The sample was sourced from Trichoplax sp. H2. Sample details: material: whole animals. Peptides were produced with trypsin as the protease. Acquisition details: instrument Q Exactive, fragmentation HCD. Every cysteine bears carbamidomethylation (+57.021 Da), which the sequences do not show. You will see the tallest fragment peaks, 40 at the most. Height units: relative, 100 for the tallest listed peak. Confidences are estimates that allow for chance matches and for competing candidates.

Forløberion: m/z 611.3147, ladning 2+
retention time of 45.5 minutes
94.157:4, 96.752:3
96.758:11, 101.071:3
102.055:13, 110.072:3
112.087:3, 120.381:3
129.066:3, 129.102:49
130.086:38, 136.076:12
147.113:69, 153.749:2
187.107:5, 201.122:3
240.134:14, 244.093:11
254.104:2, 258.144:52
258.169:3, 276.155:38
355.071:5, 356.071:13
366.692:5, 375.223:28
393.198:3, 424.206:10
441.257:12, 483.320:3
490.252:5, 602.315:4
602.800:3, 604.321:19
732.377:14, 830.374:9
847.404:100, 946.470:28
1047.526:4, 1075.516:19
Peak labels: [(147.113, "y1"), (276.155, "y2"), (375.223, "y3"), (490.252, "y4"), (441.257, "b4"), (604.321, "b5"), (732.377, "b6"), (366.692, "b6++"), (847.404, "b7"), (424.206, "b7++"), (946.470, "b8"), (1075.516, "b9"), (129.102, "y1-H2O"), (130.086, "y1-NH3"), (258.144, "y2-H2O"), (830.374, "b7-NH3"), (1047.526, "a9"), (602.800, "p-NH3++"), (244.093, "int. QD"), (101.071, "imm(Q)"), (102.055, "imm(E)"), (112.087, "imm(R-NH3)"), (136.076, "imm(Y)")]
Interpretation: RVNAYQDVEK
Probability correct: 99%
Mods: none
Molecular formula: C52H84N16O18
Precursor mass error: -0.1 ppm
Bond coverage: 6 of 9
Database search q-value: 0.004
Protein: Large ribosomal subunit protein uL4 C-terminal domain-containing protein (TRIADDRAFT_63312, B3RZ62)
Location: 150-159
Neutral mass: 1220.615 Da